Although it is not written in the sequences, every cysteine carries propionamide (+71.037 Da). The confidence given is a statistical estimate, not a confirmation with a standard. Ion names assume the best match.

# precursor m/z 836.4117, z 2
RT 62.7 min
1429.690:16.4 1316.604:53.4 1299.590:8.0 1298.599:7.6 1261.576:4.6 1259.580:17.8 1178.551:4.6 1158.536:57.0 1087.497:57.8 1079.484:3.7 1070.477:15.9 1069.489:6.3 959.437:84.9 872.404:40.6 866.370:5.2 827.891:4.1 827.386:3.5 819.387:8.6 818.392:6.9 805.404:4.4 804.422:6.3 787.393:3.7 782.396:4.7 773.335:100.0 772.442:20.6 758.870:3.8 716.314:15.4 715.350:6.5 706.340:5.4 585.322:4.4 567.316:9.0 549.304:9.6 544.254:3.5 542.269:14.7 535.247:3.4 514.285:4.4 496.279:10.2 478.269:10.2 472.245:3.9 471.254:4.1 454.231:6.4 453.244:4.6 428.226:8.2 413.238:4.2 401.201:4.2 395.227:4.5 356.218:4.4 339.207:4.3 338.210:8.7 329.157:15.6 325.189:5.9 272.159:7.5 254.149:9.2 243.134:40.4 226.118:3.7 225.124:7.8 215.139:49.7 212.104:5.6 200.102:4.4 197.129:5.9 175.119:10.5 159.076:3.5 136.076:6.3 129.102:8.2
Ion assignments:
int. GT: 159.076
y1: 175.119
int. AQ: 200.102
a2: 215.139
b2-H2O: 225.124
b2: 243.134
int. LGT-H2O: 254.149
int. LGT: 272.159
y3: 329.157
b3-H2O: 338.210
b3: 356.218
b4-H2O: 395.227
b4: 413.238
y4: 428.226
b5-H2O: 496.279
b5: 514.285
y10-H2O++: 535.247
y5: 542.269
y10++: 544.254
b6-H2O: 567.316
b6: 585.322
y14-H2O++: 706.340
y14++: 715.350
y6: 716.314
y7: 773.335
precursor-NH3++: 827.891
y8: 872.404
y9: 959.437
y10-H2O: 1069.489
y10-NH3: 1070.477
y10: 1087.497
y11: 1158.536
y12: 1259.580
y13-H2O: 1298.599
y13: 1316.604
y14: 1429.690
Proposed sequence: EILGTAQSVGCNVD[Dehydrated]GR
Confidence: 90%
Formula: C68H114N22O25S
Monoisotopic mass: 1670.8046 Da
Mass error: +2.5 ppm
Share of listed intensity explained: 81%
Bonds covered: 13 of 15
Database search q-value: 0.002
Protein match: Large ribosomal subunit protein uL11 (RPL12, P30050)
Organism: Homo sapiens
Precursor neutral mass: 1670.809 Da
Order not fixed by the main ion series: E1-I2, D14-G15

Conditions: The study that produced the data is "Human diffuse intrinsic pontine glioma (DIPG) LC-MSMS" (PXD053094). The analysed material came from Homo sapiens. Sample conditions: material: anti-Flag immunoprecipitate from whole-cell lysate; extract: Flag affinity pull-down, SDS-PAGE gel bands. The enzyme used for digestion was trypsin. Data were collected with HCD fragmentation on Q Exactive HF.